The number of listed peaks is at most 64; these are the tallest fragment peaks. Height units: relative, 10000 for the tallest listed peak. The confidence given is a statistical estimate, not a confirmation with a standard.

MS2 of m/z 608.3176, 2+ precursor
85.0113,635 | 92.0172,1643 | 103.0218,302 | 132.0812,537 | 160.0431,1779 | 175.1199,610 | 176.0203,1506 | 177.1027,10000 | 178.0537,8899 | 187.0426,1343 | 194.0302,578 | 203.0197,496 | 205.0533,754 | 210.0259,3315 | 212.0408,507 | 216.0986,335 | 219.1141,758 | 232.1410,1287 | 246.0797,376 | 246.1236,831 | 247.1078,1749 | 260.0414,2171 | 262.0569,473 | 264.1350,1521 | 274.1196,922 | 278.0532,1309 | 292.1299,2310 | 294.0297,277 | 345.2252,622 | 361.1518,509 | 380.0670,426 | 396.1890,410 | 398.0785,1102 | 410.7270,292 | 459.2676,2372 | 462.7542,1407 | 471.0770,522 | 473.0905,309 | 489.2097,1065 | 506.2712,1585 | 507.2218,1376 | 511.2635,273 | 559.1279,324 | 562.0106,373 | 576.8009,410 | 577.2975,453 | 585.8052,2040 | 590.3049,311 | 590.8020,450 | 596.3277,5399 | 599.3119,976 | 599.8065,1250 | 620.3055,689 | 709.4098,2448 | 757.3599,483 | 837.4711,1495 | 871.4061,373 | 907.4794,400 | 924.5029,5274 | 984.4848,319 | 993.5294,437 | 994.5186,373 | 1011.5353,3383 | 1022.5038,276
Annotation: 175.1199 -> y1, 177.1027 -> a1, 216.0986 -> internal SQ, 232.1410 -> y2, 264.1350 -> a2, 274.1196 -> b2-H2O, 292.1299 -> b2, 345.2252 -> y3, 361.1518 -> b3-H2O, 410.7270 -> y7-NH3++, 459.2676 -> y4, 462.7542 -> y8++, 489.2097 -> b4-H2O, 506.2712 -> y9++, 507.2218 -> b4, 596.3277 -> y5, 599.3119 -> precursor-H2O++, 599.8065 -> precursor-NH3++, 620.3055 -> b5, 709.4098 -> y6, 757.3599 -> b6, 837.4711 -> y7, 871.4061 -> b7, 907.4794 -> y8-NH3, 924.5029 -> y8, 984.4848 -> b8, 993.5294 -> y9-H2O, 1011.5353 -> y9
Top candidate: [+57.0215]-FSSQIHNLGR (0.85)
Molecular formula: C52H82N18O16
Calculated mass: 1214.6156 Da
Mass error: +4.1 ppm
Intensity explained: 56%
Source protein: Lysyl oxidase homolog 3 (LOXL3, P58215)
Position in protein: 580-589
Stretches of unproven order: none

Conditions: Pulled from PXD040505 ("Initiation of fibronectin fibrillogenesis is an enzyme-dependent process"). Species of origin: Homo sapiens. The digest was prepared with trypsin. Frag. method: HCD.